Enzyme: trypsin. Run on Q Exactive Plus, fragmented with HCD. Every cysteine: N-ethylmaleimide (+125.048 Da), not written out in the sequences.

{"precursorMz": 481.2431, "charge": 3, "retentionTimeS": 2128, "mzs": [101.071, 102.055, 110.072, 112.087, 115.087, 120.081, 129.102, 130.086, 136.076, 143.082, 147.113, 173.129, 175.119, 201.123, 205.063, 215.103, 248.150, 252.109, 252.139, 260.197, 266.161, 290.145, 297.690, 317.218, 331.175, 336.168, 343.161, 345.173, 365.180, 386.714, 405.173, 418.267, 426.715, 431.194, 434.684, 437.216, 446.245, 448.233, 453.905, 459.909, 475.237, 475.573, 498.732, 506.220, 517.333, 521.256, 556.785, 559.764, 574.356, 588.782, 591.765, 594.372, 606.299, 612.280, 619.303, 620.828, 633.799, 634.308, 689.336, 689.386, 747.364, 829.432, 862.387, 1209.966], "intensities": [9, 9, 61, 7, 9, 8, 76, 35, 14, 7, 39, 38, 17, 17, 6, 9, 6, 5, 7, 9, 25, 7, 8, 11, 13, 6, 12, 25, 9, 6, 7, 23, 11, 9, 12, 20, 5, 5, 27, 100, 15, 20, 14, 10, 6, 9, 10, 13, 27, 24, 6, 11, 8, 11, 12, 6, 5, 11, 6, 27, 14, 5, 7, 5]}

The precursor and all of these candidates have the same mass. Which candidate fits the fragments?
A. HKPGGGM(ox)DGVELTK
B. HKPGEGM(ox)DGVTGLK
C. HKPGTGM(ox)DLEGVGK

The peptide is HKPGEGM(ox)DGVTGLK (B).

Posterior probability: 0.99
Annotated peaks: 102.055: E immonium | 110.072: H immonium | 129.102: y1-H2O | 130.086: y1-NH3 | 147.113: y1 | 201.123: y4-NH3++ | 248.150: b2-H2O | 260.197: y2 | 266.161: b2 | 317.218: y3 | 418.267: y4 | 434.684: b8++ | 459.909: parent-CH4SO+++ | 475.237: parent-H2O+++ | 475.573: parent-H2O+++ M+1 | 517.333: y5 | 556.785: y12-CH4SO++ | 574.356: y6 | 588.782: y12++ | 591.765: b12++ | 606.299: b6 | 689.336: b7-CH4SO | 689.386: y7